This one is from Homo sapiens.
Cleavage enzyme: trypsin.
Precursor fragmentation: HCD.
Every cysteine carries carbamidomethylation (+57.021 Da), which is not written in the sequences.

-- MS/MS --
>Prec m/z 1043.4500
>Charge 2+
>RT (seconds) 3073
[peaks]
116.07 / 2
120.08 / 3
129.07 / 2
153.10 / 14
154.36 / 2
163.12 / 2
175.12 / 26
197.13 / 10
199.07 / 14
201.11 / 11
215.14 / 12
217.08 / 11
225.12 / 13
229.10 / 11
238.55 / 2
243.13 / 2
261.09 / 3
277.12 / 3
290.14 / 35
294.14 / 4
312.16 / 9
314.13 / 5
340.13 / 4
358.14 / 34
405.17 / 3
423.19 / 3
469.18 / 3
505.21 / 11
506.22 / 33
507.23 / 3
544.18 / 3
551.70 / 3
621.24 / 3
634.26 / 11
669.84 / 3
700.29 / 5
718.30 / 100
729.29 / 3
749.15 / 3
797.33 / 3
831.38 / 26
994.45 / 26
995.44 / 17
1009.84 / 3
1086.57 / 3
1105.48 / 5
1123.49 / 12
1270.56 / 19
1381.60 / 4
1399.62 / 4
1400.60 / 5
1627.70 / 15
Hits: {"ELSEPMEFQ[+0.9840]YLPDTDDR": "near certain, 99%"}
Share of listed intensity explained: 82%
Bond coverage: 12 of 16
Protein match: Transcription factor p65 (RELA, Q04206)
Location: 279-295
Precursor neutral mass: 2084.885 Da
Stretches of unproven order: E1-L2, S3-E4, P5-E7
Peak labels: 175.12 y(1) | 290.14 y(2) | 405.17 y(3) | 506.22 y(4) | 621.24 y(5) | 718.30 y(6) | 831.38 y(7) | 994.45 y(8) | 1123.49 y(9) | 1270.56 y(10) | 1627.70 y(13) | 243.13 b(2) | 700.29 y(6)-H2O | 1105.48 y(9)-H2O | 1381.60 y(11)-H2O | 225.12 b(2)-H2O | 312.16 b(3)-H2O | 215.14 a(2) | 199.07 internal SE-H2O | 201.11 internal PM-CO | 217.08 internal SE | 229.10 internal PM | 261.09 internal ME | 277.12 internal EF | 314.13 internal SEP | 340.13 internal EPM-H2O | 358.14 internal EPM | 505.21 internal PMEF | 544.18 internal PDTDD | 120.08 immonium F